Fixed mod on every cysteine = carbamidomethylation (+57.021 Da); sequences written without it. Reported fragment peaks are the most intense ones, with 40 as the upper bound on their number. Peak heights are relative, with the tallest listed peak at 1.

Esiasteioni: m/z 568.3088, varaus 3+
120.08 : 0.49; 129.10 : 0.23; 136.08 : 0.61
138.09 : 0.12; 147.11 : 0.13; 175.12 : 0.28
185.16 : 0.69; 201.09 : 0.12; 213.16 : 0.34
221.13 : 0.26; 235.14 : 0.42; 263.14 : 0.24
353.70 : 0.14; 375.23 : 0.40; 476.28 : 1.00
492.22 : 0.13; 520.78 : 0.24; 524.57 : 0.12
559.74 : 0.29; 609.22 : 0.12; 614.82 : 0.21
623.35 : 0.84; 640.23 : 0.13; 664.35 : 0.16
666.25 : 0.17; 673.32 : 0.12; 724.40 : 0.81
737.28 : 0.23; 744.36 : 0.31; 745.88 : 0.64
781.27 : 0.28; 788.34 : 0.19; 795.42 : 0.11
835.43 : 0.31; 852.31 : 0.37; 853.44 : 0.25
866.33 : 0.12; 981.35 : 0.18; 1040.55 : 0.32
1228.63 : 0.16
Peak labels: 147.11 is y1, 138.09 is y3^2, 744.36 is y7, 1040.55 is y10, 520.78 is y10^2, 1228.63 is y12, 614.82 is y12^2, 664.35 is y13^2, 745.88 is y14^2, 795.42 is y15^2, 213.16 is b2, 129.10 is y1-H2O, 185.16 is a2, 136.08 is imm(Y)
Peptide call: IVYVSTPAKPEGWAGK, confident, 99%
Modified residues: none
Precursor mass error: -2.6 ppm
Explained intensity: 35%
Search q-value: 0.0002
Protein's organism: Nitrososphaera viennensis
Neutral mass: 1701.905 Da
Order not fixed by the main ion series: S5-T6, P7-K9, P10-W13, A14-G15

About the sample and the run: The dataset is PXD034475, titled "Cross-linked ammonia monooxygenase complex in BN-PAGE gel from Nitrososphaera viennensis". Sample species: Nitrososphaera viennensis EN76. Recorded for this sample: strain: EN76; material: membrane protein complex (ammonia monooxygenase band); treatment: DSSO cross-linking; medium: freshwater medium with ammonium chloride and pyruvate, continuous culture; extract: DDM membrane extract, BN-PAGE band 7. Enzymatic digestion was performed using trypsin. Setup: Q Exactive HF, HCD.